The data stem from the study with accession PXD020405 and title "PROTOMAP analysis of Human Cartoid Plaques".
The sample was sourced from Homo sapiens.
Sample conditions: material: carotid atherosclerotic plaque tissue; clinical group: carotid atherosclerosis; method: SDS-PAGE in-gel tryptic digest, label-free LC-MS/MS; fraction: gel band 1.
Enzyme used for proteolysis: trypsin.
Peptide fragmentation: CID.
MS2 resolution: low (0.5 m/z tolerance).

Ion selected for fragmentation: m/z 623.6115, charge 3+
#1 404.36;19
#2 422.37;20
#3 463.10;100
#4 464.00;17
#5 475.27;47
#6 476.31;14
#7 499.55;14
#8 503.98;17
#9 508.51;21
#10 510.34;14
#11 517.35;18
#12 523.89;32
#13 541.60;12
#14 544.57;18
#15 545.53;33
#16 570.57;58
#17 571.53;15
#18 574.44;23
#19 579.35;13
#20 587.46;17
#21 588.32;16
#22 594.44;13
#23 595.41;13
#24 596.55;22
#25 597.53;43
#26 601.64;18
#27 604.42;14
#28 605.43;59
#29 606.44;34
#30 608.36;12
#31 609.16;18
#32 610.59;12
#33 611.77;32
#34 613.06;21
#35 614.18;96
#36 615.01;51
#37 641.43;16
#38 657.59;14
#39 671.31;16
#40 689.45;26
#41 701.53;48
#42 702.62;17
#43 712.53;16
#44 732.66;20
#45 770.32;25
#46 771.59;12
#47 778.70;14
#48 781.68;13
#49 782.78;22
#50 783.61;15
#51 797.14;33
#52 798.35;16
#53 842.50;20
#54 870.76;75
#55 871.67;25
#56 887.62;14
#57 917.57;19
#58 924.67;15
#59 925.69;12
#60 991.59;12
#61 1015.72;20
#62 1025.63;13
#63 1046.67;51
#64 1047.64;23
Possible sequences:
* KFEEFQTDMAAHEER via the M+1 peak: low
* KFEEFQ(+0.98)TDMAAHEER: low
Precursor neutral mass: 1867.813 Da (M+1 peak)
Labelled peaks, taking the likeliest candidate: 712.53: y6, 422.37: y7^2, 594.44: y10^2, 732.66: y12^2, 797.14: y13^2, 870.76: y14^2, 614.18: b10^2, 782.78: b13^2, 605.43: b10-H2O^2